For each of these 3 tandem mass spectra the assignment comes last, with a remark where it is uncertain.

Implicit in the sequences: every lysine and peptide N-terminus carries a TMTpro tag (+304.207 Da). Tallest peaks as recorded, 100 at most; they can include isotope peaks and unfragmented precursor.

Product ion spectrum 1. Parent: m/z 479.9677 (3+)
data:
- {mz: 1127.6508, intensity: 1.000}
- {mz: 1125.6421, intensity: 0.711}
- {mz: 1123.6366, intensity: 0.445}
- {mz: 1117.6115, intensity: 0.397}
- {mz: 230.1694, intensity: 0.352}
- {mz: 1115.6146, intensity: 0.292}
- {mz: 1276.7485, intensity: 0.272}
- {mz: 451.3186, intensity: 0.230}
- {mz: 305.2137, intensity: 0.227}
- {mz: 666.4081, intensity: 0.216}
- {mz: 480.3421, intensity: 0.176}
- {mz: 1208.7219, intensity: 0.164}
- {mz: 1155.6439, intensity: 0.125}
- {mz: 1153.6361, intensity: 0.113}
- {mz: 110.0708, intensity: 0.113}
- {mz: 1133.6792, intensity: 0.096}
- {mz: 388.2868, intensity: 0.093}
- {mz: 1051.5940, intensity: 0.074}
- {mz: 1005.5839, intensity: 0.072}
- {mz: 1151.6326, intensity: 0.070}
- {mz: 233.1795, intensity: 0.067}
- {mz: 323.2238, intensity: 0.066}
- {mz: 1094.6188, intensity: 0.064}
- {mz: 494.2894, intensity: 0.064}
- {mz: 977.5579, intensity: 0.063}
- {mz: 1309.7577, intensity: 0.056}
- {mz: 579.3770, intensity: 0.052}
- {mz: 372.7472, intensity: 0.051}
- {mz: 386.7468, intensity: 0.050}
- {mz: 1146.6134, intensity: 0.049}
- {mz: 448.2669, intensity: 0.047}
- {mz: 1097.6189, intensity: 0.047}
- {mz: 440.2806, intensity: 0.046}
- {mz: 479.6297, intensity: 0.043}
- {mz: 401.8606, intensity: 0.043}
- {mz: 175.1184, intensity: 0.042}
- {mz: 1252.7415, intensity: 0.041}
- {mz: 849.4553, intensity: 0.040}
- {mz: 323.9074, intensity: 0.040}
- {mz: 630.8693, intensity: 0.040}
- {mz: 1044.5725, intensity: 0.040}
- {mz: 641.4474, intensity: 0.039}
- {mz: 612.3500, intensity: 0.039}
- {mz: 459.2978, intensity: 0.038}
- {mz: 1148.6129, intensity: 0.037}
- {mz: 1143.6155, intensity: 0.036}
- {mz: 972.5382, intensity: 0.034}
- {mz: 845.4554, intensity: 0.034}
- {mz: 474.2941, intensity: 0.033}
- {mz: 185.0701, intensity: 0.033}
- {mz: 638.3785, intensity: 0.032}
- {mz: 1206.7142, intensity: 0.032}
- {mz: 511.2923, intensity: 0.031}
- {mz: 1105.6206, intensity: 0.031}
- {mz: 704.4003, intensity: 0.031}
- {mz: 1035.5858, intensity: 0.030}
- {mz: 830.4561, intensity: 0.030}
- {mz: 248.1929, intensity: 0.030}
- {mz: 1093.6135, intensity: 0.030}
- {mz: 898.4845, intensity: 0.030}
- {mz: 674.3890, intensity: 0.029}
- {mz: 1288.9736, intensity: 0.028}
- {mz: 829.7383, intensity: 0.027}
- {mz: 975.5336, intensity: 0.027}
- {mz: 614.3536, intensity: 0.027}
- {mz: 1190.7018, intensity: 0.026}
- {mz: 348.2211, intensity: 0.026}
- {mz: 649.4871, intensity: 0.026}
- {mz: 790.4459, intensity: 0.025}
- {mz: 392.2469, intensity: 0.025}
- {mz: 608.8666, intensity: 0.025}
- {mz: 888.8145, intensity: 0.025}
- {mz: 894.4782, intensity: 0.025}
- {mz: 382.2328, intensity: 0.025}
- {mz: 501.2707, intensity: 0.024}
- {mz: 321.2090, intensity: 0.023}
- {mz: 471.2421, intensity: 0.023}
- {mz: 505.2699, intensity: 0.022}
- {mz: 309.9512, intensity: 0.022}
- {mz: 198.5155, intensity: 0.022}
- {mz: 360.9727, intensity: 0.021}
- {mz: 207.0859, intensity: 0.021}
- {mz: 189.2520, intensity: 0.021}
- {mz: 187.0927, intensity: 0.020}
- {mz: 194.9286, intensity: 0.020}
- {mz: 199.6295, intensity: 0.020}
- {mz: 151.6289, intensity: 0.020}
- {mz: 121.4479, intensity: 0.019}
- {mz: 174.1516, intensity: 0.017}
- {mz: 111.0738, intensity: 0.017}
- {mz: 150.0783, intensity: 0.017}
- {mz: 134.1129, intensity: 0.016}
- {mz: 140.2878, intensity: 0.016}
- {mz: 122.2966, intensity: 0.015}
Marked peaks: no ion series assigned
Likeliest peptide: unidentified

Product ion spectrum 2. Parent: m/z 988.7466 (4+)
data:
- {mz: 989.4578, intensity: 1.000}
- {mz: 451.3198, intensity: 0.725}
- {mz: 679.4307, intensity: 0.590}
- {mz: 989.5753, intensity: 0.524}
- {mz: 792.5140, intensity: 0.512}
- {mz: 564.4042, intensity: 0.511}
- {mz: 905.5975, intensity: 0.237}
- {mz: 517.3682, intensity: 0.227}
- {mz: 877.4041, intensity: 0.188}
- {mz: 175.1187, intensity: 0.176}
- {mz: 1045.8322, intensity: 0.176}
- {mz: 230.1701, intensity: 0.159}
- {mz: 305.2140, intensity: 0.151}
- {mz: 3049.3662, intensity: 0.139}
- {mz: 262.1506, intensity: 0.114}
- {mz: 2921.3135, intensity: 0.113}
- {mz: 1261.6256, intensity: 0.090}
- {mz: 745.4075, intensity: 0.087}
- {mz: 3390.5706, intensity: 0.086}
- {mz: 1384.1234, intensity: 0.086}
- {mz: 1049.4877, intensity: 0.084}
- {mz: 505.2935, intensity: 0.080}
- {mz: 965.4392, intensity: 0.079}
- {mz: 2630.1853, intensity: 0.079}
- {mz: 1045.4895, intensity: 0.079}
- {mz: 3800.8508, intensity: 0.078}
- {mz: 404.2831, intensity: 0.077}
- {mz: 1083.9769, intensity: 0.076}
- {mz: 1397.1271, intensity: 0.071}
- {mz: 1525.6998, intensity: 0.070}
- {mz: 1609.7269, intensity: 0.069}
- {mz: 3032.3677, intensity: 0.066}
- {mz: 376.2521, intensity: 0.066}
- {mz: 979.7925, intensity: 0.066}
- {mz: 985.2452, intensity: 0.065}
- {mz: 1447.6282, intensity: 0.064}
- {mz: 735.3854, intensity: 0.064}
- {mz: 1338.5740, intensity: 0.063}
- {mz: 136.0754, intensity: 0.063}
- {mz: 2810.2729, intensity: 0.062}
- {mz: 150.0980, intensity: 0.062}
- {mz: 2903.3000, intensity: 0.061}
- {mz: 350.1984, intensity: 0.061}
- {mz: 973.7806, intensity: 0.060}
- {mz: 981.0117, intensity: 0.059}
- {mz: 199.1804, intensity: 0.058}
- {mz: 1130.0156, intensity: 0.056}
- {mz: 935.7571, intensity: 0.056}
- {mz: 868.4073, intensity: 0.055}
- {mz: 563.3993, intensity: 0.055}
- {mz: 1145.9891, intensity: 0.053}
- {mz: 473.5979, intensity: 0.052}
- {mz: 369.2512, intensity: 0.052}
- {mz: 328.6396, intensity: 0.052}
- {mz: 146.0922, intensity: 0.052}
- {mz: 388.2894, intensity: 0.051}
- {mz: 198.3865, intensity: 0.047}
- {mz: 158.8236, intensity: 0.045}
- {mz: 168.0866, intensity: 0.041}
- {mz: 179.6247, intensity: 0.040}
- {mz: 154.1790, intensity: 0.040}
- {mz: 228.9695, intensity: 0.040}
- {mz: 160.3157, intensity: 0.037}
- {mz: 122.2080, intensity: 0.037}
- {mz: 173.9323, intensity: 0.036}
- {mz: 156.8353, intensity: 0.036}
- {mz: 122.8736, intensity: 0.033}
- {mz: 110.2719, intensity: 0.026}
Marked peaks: no ion series assigned
Likeliest peptide: no peptide assigned

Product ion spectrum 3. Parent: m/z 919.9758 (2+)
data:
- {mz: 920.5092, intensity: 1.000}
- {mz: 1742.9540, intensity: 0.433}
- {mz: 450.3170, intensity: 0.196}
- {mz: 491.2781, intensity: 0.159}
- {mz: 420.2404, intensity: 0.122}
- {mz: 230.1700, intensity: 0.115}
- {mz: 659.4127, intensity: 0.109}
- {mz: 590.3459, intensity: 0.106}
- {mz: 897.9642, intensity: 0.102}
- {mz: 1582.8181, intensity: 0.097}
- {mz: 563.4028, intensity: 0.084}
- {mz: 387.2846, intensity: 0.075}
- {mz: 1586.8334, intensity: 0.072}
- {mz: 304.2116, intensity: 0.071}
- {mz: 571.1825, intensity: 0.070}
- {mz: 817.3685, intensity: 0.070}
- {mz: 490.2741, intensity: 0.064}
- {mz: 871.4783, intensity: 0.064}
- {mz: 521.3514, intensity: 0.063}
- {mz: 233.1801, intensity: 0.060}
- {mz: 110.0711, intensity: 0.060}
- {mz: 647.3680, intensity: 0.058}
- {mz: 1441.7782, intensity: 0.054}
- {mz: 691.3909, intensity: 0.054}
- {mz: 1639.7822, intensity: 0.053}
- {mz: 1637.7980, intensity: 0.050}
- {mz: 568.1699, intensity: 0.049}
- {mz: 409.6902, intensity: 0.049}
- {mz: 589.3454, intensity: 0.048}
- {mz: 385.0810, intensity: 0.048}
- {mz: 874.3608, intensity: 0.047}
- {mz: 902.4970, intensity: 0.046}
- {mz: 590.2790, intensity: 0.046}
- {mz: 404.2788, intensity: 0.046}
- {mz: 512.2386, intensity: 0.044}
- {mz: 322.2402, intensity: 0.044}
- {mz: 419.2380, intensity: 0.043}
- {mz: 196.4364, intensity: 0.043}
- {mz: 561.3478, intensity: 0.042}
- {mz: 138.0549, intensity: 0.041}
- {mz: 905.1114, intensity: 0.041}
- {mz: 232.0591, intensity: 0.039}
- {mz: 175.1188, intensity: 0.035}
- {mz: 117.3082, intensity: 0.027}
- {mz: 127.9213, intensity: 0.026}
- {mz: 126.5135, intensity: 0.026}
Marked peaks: no ion series assigned
Likeliest peptide: unassigned

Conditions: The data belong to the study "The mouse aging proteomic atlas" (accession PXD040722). Species of origin: Mus musculus. The protease used was trypsin. For these measurements the instrument was Orbitrap Fusion Lumos.